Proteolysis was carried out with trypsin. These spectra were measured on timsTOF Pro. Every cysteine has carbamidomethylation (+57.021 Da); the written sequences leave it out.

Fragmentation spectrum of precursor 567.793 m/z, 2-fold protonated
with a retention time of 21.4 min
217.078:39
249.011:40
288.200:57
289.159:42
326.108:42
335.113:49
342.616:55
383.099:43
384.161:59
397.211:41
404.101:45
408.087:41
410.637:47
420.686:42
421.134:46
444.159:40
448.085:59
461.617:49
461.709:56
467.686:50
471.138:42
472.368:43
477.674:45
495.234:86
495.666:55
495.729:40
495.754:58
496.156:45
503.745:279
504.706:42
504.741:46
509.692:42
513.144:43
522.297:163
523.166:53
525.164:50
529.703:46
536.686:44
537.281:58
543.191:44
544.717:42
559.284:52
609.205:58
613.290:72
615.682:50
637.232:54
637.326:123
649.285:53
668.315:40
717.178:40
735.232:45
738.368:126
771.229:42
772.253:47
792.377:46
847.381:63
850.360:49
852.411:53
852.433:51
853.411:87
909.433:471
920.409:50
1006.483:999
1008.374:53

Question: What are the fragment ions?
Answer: 217.078 int. TD, 288.200 y2+, 397.211 b4+, 495.234 y9-NH3++, 503.745 y9++, 522.297 y4+, 559.284 precursor-NH3++, 613.290 b6+, 637.326 y5+, 738.368 y6+, 847.381 b8+, 852.411 y7+, 909.433 y8+, 1006.483 y9+

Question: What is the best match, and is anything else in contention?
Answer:
1) KPGNTDFSIR (99%)

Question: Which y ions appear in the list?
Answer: y2, y4, y5, y6, y7, y8 and y9.

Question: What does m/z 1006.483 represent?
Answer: That peak, m/z 1006.483, is y9+: the last 9 residues (PGNTDFSIR), charge 1+.